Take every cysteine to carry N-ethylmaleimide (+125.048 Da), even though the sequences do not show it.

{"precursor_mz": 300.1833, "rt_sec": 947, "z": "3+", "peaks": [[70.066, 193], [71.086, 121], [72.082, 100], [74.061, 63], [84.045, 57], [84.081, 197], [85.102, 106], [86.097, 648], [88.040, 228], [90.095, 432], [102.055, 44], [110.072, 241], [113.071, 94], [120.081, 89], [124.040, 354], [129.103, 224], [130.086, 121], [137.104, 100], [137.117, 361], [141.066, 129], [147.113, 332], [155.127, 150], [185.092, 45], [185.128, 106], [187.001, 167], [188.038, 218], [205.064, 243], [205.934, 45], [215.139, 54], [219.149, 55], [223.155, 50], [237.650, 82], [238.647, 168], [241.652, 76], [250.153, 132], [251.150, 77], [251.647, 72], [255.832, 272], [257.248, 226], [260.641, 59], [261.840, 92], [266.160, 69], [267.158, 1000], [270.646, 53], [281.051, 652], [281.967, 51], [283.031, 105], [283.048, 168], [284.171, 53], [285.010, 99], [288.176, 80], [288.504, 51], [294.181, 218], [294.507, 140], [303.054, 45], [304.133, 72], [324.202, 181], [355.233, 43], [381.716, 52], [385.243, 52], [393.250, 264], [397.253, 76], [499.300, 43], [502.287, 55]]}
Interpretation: DK[+8.0142]LHLEK[+8.0142] (confidence 40%)
Ions assigned: 155.127: y1 | 284.171: y2 | 397.253: y3 | 324.202: y5²⁺ | 261.840: y6³⁺ | 502.287: b4 | 251.647: b4²⁺ | 137.117: y1-H2O | 266.160: y2-H2O | 88.040: a1 | 294.181: p-H2O³⁺ | 294.507: p-NH3³⁺ | 84.045: E-H2O immonium | 86.097: L/I immonium | 102.055: E immonium | 110.072: H immonium

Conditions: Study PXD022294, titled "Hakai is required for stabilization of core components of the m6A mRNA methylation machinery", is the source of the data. The sample was obtained from Drosophila melanogaster. Conditions of this sample: strain: S2R+; material: cells; silac mix: Hakai knockdown (heavy) vs lacZ control knockdown (light), forward. The peptides come from proteins digested with trypsin. MS2 spectra: HCD, acquired on Q Exactive Plus.